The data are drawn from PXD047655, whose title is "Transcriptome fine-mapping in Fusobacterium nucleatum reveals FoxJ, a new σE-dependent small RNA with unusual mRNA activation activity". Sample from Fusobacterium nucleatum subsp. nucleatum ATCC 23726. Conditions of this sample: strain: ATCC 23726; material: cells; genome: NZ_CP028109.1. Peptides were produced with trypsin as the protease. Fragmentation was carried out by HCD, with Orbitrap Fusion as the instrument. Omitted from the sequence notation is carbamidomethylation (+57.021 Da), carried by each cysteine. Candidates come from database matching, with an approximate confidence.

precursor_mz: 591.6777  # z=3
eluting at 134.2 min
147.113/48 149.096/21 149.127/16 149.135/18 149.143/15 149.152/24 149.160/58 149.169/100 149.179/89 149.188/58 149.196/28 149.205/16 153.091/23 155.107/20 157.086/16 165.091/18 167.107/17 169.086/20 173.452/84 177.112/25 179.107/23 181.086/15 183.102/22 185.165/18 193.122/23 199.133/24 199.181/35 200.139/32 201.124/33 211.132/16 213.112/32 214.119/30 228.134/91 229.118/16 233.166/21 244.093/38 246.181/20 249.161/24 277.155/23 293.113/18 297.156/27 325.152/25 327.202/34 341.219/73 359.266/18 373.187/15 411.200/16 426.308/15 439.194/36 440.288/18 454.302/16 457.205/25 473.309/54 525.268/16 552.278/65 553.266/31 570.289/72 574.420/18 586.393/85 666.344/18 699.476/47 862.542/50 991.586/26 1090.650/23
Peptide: ENVNLIVEYLINLVK (0.99)
Mods: none
Chemical formula: C82H137N19O24
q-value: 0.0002
Protein's organism: Fusobacterium nucleatum
Precursor neutral mass: 1772.011 Da
Fragment assignments: y1+ at 147.113, b2+ at 244.093, y2+ at 246.181, b3-H2O+ at 325.152, internal-VNL at 327.202, internal-NLI at 341.219, y3+ at 359.266, b4-H2O+ at 439.194, internal-VNLI at 440.288, internal-LINL at 454.302, b4+ at 457.205, y4+ at 473.309, b5-H2O+ at 552.278, b5-NH3+ at 553.266, b5+ at 570.289, y5+ at 586.393, b6-NH3+ at 666.344, y6+ at 699.476, y7+ at 862.542, y8+ at 991.586, y9+ at 1090.650